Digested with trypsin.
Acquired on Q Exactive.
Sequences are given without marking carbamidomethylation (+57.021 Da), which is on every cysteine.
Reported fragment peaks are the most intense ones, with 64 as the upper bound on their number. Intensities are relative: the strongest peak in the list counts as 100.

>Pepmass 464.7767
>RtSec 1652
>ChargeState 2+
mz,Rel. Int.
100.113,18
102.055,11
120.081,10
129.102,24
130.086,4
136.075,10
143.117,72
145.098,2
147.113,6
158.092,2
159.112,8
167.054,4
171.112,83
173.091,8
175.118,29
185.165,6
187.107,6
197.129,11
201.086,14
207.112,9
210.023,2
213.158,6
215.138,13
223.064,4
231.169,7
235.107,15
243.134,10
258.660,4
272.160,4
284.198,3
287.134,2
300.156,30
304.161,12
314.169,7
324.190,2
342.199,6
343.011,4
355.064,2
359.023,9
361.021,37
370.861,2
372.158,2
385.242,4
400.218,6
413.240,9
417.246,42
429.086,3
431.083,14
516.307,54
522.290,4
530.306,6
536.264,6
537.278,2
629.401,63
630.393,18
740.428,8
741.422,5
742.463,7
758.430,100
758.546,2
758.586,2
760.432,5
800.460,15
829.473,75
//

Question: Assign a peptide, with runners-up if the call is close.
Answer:
1. VAELVLER, probability 99%

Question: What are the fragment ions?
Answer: 175.12 -> y1; 304.16 -> y2; 417.25 -> y3; 516.31 -> y4; 258.66 -> y4²⁺; 629.40 -> y5; 758.43 -> y6; 829.47 -> y7; 171.11 -> b2; 300.16 -> b3; 413.24 -> b4; 158.09 -> y1-NH3; 287.13 -> y2-NH3; 400.22 -> y3-NH3; 740.43 -> y6-H2O; 741.42 -> y6-NH3; 143.12 -> a2; 272.16 -> a3; 385.24 -> a4; 173.09 -> internal AE-CO; 185.17 -> internal LV-CO; 201.09 -> internal AE; 213.16 -> internal LV; 215.14 -> internal EL-CO; 243.13 -> internal EL; 314.17 -> internal AEL; 324.19 -> internal ELV-H2O; 342.20 -> internal ELV; 102.06 -> imm E

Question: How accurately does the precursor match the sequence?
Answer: Calculated m/z: 464.7767; error: -0.1 ppm.